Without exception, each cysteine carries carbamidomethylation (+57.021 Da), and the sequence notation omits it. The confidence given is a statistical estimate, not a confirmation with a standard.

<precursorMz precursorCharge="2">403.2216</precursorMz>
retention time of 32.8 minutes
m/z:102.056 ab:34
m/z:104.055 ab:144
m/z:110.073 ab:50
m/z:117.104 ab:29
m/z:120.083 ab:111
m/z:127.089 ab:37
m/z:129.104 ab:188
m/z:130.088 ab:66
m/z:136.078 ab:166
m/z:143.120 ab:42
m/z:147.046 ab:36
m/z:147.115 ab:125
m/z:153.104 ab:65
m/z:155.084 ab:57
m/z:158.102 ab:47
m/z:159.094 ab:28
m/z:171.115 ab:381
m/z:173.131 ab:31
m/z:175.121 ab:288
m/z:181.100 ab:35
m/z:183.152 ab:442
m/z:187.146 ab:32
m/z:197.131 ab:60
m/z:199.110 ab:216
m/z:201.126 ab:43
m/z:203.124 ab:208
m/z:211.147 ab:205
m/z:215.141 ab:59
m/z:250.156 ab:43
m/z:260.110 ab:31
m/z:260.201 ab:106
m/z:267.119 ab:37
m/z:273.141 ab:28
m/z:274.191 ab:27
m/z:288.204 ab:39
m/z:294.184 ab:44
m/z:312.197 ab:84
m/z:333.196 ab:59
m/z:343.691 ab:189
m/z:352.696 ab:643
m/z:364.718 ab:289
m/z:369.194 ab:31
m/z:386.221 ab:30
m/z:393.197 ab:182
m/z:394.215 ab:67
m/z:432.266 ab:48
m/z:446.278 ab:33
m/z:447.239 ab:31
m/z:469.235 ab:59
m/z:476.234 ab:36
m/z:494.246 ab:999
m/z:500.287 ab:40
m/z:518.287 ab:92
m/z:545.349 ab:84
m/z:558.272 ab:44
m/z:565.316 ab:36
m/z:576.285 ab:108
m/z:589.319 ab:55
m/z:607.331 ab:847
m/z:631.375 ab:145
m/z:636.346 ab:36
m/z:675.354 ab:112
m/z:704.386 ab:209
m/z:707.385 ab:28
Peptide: TPLTSMR
Confidence: very strong
Other contenders: none close
PTMs: none
Chemical formula: C33H60N10O11S
Error: +15.2 ppm
Cleavages seen: 5 of 6
Fragment assignments: 175.12 is y1, 393.20 is y3, 494.25 is y4, 607.33 is y5, 704.39 is y6, 352.70 is y6 2+, 199.11 is b2, 312.20 is b3, 476.23 is y4-H2O, 589.32 is y5-H2O, 343.69 is y6-H2O 2+, 181.10 is b2-H2O, 294.18 is b3-H2O, 171.12 is a2, 394.22 is precursor-H2O 2+, 183.15 is int. PL-CO, 187.15 is int. LT-CO, 197.13 is int. LT-H2O, 211.15 is int. PL, 215.14 is int. LT, 104.06 is immonium M

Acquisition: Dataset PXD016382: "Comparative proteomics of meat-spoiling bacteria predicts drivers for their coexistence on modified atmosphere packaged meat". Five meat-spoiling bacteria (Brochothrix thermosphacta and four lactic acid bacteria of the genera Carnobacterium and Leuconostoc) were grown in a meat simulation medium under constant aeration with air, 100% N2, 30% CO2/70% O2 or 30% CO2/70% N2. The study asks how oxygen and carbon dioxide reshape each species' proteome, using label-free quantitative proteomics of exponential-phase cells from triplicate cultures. The sample: material: bacterial cells; medium: meat simulation medium; time: exponential growth phase. Enzyme used for proteolysis: trypsin. Recorded with HCD fragmentation (instrument: Q Exactive HF-X).